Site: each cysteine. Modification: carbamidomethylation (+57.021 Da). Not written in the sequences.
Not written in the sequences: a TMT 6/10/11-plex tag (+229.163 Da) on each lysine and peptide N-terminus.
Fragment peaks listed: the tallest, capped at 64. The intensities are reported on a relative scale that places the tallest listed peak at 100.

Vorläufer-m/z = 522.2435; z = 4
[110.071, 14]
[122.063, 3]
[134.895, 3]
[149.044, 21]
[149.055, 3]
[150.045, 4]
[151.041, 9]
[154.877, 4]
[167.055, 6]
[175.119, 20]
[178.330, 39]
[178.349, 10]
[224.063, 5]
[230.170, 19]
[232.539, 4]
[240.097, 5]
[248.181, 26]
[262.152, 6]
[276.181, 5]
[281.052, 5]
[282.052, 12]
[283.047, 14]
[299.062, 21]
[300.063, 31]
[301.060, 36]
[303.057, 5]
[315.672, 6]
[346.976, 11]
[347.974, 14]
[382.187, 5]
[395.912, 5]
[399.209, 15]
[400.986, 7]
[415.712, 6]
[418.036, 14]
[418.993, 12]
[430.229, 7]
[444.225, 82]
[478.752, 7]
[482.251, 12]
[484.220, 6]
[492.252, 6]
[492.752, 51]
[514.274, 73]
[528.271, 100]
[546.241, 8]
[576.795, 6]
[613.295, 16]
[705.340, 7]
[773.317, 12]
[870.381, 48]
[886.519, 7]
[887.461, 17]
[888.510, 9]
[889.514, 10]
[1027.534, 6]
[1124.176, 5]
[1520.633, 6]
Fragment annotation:
  175.12 y1+
  262.15 y2+
  399.21 y3+
  546.24 y4+
  315.67 b3++
  415.71 b5++
  444.23 b6++
  492.75 b7++
  528.27 b8++
  576.80 b9++
  705.34 b11++
  382.19 y3-NH3+
  773.32 y6-CH4SO+
  110.07 imm. H
  230.17 tag ion
Proposed peptides: {"ERDEAGPAPPCMM[Oxidation]HSR": "85%", "ERDEAGPAPPCM[Oxidation]MHSR": "15%"}
Same sequence; the site is what is uncertain.
Elemental formula: C81[13C]4H137N26[15N]O28S3 | Monoisotopic mass: 2084.9393 Da | Error: +2.7 ppm | Source protein: Tubulointerstitial nephritis antigen-like (TINAGL1, Q9GZM7) | Precursor neutral mass: 2084.945 Da | Residues the ladder does not order: E1-D3, E4-A5, P10-C11

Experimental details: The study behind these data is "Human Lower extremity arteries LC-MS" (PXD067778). Species sampled: Homo sapiens. The study screens proteins in lower extremity arteries from patients with type 2 diabetes and from non-diabetic controls to find therapeutic targets for diabetic vascular complications. Three diabetic and three control artery samples, obtained at amputation, were labelled with a 6-plex TMT and measured together in repeated injections. Experimental condition: material: lower extremity artery. Digest: trypsin. Fragment spectra were generated by HCD and measured on TripleTOF 5600.